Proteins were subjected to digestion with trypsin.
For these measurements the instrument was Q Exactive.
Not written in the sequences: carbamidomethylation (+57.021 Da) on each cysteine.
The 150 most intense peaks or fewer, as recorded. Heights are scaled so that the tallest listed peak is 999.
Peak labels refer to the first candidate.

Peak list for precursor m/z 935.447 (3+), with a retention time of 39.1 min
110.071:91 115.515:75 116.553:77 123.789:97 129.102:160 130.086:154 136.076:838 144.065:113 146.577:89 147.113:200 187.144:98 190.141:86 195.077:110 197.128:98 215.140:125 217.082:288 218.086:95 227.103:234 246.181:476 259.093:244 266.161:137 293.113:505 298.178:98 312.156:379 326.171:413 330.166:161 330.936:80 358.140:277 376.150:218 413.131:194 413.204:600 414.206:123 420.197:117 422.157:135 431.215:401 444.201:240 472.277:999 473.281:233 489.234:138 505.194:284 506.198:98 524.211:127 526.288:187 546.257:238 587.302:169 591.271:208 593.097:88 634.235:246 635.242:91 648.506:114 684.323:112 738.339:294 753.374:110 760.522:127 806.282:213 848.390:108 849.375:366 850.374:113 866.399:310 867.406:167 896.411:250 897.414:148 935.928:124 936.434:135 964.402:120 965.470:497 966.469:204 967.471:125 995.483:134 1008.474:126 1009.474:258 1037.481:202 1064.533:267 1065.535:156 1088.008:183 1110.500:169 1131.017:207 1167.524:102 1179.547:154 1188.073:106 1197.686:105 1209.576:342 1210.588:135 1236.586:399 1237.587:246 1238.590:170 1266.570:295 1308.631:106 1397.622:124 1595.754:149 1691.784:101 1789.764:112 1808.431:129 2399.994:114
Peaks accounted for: 147.113 (y1 +K); 246.181 (y2 +V); 472.277 (y4 +PE); 587.302 (y5 +D); 420.197 (y7++ +HD); 896.411 (y8 +G); 995.483 (y9 +V); 1110.500 (y10 +D); 1209.576 (y11 +V); 1308.631 (y12 +V); 1008.474 (y18++); 1131.017 (y21++ +SGT); 217.082 (b2 +DT); 330.166 (b3 +L); 431.215 (b4 +T); 1037.481 (b10); 1397.622 (b13 +VTC); 1595.754 (b15 +VV); 129.102 (y1-H2O); 130.086 (y1-NH3); 684.323 (y6-H2O); 489.234 (y9-H2O++); 312.156 (b3-H2O); 413.204 (b4-H2O); 526.288 (b5-H2O); 326.171 (int. PEV); 110.071 (immonium H); 218.086 (b2 13C); 414.206 (b4-H2O 13C); 473.281 (y4 13C); 897.414 (y8 13C); 1210.588 (y11 13C)
Sequence: DTLTISGTPEVTCVVVDVGHDDPEVK + a sodium ion in place of a proton (+21.982 Da) (site open)
Reliability: probable
Observed mass: 2803.319 Da